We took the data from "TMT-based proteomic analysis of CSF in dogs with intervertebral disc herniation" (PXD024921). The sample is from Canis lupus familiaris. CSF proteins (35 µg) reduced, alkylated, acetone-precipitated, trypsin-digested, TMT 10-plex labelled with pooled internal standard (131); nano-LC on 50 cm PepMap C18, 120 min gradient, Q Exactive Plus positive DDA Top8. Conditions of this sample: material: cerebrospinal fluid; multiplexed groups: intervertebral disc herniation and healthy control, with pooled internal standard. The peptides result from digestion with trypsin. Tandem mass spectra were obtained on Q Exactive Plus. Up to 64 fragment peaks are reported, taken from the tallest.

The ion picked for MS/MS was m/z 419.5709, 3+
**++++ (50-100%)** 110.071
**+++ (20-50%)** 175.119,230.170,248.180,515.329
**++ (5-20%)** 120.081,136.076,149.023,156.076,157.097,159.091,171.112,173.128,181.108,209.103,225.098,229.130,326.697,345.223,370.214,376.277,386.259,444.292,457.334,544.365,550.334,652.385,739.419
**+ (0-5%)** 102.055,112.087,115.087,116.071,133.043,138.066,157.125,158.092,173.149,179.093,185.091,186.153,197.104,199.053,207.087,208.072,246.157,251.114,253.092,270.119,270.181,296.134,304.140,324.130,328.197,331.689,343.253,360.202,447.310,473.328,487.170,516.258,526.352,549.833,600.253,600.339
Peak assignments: y1 +H (156.076); y2 +N (270.119); y4 +GC[Carbamidomethyl] (487.170); y5 +L (600.253); b2 +VK[TMT6plex] (457.334); b3 +S (544.365); y1-H2O (138.066); y2-NH3 (253.092); b3-H2O (526.352); H immonium (110.071); C(cam) immonium (133.043); cleaved tag (230.170)
Proposed sequence: VK[TMT6plex]SLLGC[Carbamidomethyl]NH - 80%
Neutral mass: 1255.691 Da